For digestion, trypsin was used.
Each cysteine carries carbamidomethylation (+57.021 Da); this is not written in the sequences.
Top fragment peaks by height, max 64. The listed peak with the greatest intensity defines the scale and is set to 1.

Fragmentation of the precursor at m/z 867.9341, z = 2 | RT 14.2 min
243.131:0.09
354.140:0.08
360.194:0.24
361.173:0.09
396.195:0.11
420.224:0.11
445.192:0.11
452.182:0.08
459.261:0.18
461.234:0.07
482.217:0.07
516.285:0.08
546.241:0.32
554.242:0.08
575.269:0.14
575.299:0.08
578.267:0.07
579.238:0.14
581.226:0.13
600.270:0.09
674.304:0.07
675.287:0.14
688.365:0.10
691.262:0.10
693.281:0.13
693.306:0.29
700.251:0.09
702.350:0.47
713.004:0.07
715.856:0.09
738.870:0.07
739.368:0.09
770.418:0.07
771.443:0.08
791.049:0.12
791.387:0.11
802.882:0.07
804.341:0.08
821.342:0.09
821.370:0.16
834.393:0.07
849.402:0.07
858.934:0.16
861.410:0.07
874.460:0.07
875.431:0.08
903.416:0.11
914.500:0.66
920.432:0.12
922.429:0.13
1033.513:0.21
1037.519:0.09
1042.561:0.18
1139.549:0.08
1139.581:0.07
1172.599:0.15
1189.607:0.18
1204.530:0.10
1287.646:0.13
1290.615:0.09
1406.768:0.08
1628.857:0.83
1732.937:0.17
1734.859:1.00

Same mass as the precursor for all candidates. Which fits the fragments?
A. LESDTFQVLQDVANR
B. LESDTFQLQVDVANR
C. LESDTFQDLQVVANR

Answer: A
Tally of matched b and y ions: 12 for A, 9 for B and 9 for C.

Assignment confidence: almost certain
Peak annotations:
360.194 y3 +ANR
459.261 y4 +V
702.350 y6 +QD
914.500 y8 +VL
1042.561 y9 +Q
243.131 b2 +LE
445.192 b4 +SD
546.241 b5 +T
693.306 b6 +F
821.370 b7 +Q
920.432 b8 +V
1033.513 b9 +L
1172.599 y10-NH3
802.882 y14-NH3++
675.287 b6-H2O
804.341 b7-NH3
903.416 b8-NH3
858.934 parent-H2O++
1734.859 parent